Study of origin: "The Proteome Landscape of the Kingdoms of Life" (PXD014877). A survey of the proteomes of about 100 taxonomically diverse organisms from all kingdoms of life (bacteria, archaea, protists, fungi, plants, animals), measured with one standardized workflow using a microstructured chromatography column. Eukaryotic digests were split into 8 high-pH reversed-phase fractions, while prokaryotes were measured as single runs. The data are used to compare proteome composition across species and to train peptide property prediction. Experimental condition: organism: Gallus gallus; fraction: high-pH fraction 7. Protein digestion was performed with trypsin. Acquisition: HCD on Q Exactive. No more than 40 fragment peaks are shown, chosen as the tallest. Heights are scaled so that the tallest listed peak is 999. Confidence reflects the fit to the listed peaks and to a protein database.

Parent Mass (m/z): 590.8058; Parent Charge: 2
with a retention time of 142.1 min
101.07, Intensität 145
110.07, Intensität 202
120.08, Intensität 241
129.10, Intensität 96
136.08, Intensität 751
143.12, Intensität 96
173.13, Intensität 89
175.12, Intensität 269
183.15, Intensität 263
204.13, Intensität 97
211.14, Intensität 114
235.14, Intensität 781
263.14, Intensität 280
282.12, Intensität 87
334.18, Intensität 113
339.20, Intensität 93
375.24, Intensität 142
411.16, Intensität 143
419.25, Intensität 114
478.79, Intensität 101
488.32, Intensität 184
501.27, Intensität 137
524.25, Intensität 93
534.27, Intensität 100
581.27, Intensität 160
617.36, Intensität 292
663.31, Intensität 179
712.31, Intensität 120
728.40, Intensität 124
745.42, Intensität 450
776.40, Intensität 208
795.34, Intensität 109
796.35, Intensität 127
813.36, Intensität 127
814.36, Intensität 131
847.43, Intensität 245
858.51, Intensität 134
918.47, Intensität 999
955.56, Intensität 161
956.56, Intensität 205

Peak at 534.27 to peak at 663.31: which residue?
Difference 129.04, in line with glutamate (E) (residue mass 129.04).

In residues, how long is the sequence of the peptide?
10 residues.

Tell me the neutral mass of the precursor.
Neutral mass: 1179.597 Da; formula: (m/z − 1.00728) × 2.

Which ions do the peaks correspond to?
175.12: y1+, 419.25: y3+, 534.27: y4+, 663.31: y5+, 776.40: y6+, 847.43: y7+, 918.47: y8+, 263.14: b2+, 334.18: b3+, 235.14: a2+, 136.08: imm(Y)

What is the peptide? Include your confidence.
- YVAALEDMLR (prob. 0.99)
Probable second peptide in the scan: SGHELGMTPLQELSLR, 3+, precursor 589.97. Ions: 282.12: b3+, 375.24: y3+, 411.16: b4+, 488.32: y4+, 524.25: b5+, 581.27: b6+, 617.36: y5+, 712.31: b7+, 745.42: y6+, 813.36: b8+, 858.51: y7+, 955.56: y8+